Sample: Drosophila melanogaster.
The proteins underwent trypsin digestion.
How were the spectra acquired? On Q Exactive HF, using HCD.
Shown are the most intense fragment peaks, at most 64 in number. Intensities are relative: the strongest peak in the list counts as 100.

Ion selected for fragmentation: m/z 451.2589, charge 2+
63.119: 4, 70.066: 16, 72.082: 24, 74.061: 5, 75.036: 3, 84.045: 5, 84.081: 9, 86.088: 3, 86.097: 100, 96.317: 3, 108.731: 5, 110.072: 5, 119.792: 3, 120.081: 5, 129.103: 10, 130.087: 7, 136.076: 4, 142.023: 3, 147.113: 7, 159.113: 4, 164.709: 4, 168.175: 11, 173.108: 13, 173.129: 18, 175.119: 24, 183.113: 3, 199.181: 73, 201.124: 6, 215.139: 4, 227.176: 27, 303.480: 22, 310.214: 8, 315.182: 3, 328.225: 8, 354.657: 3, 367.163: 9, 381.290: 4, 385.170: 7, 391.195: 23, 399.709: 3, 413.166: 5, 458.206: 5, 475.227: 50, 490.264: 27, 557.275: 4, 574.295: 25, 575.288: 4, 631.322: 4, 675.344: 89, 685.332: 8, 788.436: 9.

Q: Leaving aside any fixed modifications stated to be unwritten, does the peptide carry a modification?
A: No reportable modification.

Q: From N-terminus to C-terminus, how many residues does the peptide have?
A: It has 8 residues.

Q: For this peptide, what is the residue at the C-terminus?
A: Arginine (R).

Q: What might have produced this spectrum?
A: LLTVGQDR
Assignment confidence: firm, 99%

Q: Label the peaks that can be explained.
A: 175.119 (y1), 475.227 (y4), 574.295 (y5), 675.344 (y6), 227.176 (b2), 328.225 (b3), 557.275 (y5-NH3), 310.214 (b3-H2O), 199.181 (a2), 173.129 (internal TV-CO), 183.113 (internal TV-H2O), 201.124 (internal TV), 215.139 (internal LT), 72.082 (immonium V), 74.061 (immonium T), 84.045 (immonium Q-NH3), 86.097 (immonium L/I)